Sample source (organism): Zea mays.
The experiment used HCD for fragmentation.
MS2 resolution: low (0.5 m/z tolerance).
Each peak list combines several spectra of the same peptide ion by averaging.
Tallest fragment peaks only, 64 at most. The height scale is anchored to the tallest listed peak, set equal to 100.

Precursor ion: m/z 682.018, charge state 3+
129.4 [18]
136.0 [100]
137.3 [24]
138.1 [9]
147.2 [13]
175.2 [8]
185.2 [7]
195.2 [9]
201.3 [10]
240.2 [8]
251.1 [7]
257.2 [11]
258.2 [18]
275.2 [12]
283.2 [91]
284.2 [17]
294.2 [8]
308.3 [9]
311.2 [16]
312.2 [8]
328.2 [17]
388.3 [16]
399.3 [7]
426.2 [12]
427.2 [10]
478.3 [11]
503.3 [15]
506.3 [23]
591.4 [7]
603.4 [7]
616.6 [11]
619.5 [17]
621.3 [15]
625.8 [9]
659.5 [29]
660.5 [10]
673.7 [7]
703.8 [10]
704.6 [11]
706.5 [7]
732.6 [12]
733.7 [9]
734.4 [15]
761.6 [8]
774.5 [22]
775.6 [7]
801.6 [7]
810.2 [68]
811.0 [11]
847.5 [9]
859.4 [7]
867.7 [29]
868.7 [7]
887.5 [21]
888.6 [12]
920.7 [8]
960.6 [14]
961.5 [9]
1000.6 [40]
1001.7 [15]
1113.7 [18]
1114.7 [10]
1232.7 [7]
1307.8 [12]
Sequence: FYDPDVGHILLDGVDIQK
Reliability: almost certain
Close rivals: none
Modifications: none
Elemental formula: C94H142N22O29
Theoretical neutral mass: 2043.0313 Da
Share of listed intensity explained: 62%
Order not shown by the fragments: F1-Y2, G13-V14
Fragment matches:
- immonium Y, 136.0
- a2, 283.2
- y15 2+, 810.2
- y9, 1000.6
- y6, 659.5
- y16 2+, 867.7
- y7, 774.5
- y8, 887.5
- y10, 1113.7
- y2-NH3, 258.2
- b2, 311.2
- y3, 388.3
- y9 13C, 1001.7
- y4, 503.3
- y1, 147.2
- y12, 1307.8
- y2, 275.2
- b3, 426.2
- y8 13C, 888.6
- y2-H2O, 257.2
- y13 2+, 703.8
- y6 13C, 660.5
- y10 13C, 1114.7
- y11 2+, 625.8
- y14 2+, 761.6
- b2-NH3, 294.2
- y7 13C, 775.6
- y11-H2O, 1232.7